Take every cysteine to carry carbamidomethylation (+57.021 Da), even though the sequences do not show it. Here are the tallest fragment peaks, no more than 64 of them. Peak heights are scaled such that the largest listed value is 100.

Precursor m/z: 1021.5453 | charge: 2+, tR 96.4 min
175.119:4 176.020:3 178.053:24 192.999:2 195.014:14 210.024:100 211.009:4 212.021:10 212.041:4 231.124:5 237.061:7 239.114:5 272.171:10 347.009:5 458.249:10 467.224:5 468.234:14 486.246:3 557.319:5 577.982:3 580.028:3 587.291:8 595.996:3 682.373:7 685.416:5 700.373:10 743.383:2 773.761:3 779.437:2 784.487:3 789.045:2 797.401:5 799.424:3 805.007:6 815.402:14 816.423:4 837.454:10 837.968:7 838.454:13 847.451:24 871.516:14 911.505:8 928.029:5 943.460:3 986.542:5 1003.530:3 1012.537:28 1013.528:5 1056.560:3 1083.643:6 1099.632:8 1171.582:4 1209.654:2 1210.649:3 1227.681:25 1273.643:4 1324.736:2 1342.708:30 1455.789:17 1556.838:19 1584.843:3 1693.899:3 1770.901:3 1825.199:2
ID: GYKHTLN[+0.9840]QIDSVKVWPR
Estimated probability: 99%
Competing matches: nothing close
PTMs: deamidation on N7
Chemical formula: C93H144N26O26
Share of listed intensity explained: 56%
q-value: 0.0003
Source protein: Alpha-2-HS-glycoprotein (AHSG, P12763)
Organism: Bos taurus
Observed mass: 2041.076 Da
Order not fixed by the main ion series: G1-Y2
Annotated peaks: 175.119 is y1; 239.114 is HT internal; 272.171 is y2; 458.249 is y3; 467.224 is HTLN[+0.9840] internal; 468.234 is b4-H2O; 486.246 is b4; 557.319 is y4; 587.291 is b5; 682.373 is b6-H2O; 685.416 is y5; 700.373 is b6; 743.383 is b13++; 784.487 is y6; 797.401 is b7-H2O; 815.402 is b7; 838.454 is y14-H2O++; 847.451 is y14++; 871.516 is y7; 911.505 is y15++; 943.460 is b8; 986.542 is y8; 1012.537 is precursor-H2O++; 1056.560 is b9; 1099.632 is y9; 1171.582 is b10; 1209.654 is y10-H2O; 1210.649 is y10-NH3; 1227.681 is y10; 1342.708 is y11; 1455.789 is y12; 1556.838 is y13; 1584.843 is b14; 1693.899 is y14; 1770.901 is b15

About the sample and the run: The study covers Homo sapiens and Mus musculus. Enzyme used for proteolysis: trypsin. The spectra were recorded on Q Exactive.